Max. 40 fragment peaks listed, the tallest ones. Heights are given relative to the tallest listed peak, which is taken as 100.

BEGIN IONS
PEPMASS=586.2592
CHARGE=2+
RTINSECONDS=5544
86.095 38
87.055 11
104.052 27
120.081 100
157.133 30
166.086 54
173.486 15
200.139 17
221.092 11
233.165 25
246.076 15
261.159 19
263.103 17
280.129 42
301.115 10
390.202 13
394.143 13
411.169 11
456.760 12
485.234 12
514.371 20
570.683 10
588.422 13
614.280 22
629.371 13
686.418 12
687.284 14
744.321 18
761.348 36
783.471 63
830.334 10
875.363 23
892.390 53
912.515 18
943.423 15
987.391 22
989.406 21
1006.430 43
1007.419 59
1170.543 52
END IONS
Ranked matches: {"ALNGEEFMNF": 0.99}
PTMs: none
Theoretical neutral mass: 1170.5016 Da
Cleavages seen: 6 of 9
Taxon: Homo sapiens
Order not fixed by the main ion series: A1-L2, N3-E5
Marked peaks: 120.081 = Imm-F; 166.086 = y1; 892.390 = b8; 1006.430 = b9; 280.129 = y2; 86.095 = Imm-L/I; 761.348 = b7; 157.133 = a2; 104.052 = Imm-M; 875.363 = b8-NH3; 614.280 = b6; 987.391 = y8; 989.406 = b9-NH3; 744.321 = b7-NH3; 263.103 = y2-NH3; 687.284 = y5; 394.143 = y3-NH3; 485.234 = b5; 87.055 = Imm-N; 411.169 = y3; 301.115 = int(NGE)
Apparently also in the isolation window: FLEPGDLRLL, charge 2, m/z 586.84; its peaks: 261.159 = b2; 390.202 = b3; 514.371 = y4; 686.418 = y6; 783.471 = y7; 912.515 = y8

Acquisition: The biological material was derived from Homo sapiens. Which protease was used? None; the peptides were measured undigested. Mass spectrometer: Orbitrap Fusion.